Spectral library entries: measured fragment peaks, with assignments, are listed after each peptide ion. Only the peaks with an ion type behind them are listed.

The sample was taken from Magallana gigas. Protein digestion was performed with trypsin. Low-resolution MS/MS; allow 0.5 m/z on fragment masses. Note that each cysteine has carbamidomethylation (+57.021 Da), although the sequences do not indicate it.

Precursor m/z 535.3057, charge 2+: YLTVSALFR
249.2 14 a2
277.2 9 b2
322.3 3 y2
378.3 5 b3
388.3 3 y7-18^2
435.3 3 y3
459.3 6 b4-18
460.3 1 b4-18 M+1
477.3 3 b4
506.3 6 y4
507.3 1 y4 M+1
526.4 100 p-18^2
593.4 15 y5
594.4 4 y5 M+1
617.4 1 b6-18
635.4 2 b6
692.4 7 y6
693.4 2 y6 M+1
730.4 1 b7-18
748.5 2 b7
793.5 45 y7
794.5 12 y7 M+1
Confidence: almost certain, 99%

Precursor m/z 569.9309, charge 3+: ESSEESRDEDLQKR
199.1 7 b2-18
272.8 36 y4^2
330.4 26 y5^2
394.9 62 y6^2
431.4 20 y3
498.1 31 y12^3
526.3 13 y4-18
527.2 17 y13^3 or y4-17
530.2 9 y8^2
544.4 22 y4
564.0 100 p-18^3
574.0 35 y9^2 or b10-18^2
629.5 19 y10-18^2
638.5 47 y10^2
659.4 13 y5
746.6 50 y12^2
902.4 32 b8-18
1031.4 10 b9-18
1146.4 16 y9 or b10-18
Confidence: almost certain, 99%

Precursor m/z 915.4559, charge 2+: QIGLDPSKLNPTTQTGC
465.2 9 y4
509.2 33 b5-18
527.3 19 b5
566.3 11 y5
652.3 11 y12^2
764.3 100 y7
765.3 36 y7 M+1
794.8 9 y15^2
878.3 27 y8
879.4 18 y8 M+1
906.4 53 p-18^2
935.5 16 b9-17
936.5 11 b9-17 M+1
952.5 11 b9
1048.6 9 b10-18
1049.5 54 b10-17
1050.5 27 b10-17 M+1
1066.5 35 b10
1067.6 28 b10 M+1
1247.6 10 b12-17
1303.6 71 y12
1304.6 45 y12 M+1
1365.7 12 b13
1366.8 9 b13 M+1
1418.6 9 y13
1419.7 9 y13 M+1
Confidence: almost certain, 99%

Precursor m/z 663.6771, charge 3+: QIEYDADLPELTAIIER
304.3 12 y2
417.3 19 y3
521.5 100 y9^2
530.4 36 y4
531.4 11 y4 M+1
588.0 11 b10^2
601.4 35 y5
602.4 10 y5 M+1
644.6 22 b11^2
686.1 25 b12-18^2
695.1 26 b12^2
702.5 25 y6
721.7 78 b13-18^2
728.6 10 y13^2
730.7 15 b13^2
787.2 51 b14^2
843.8 46 b15^2
948.4 37 b8
949.4 23 b8 M+1
1041.5 13 y9
Confidence: almost certain, 99%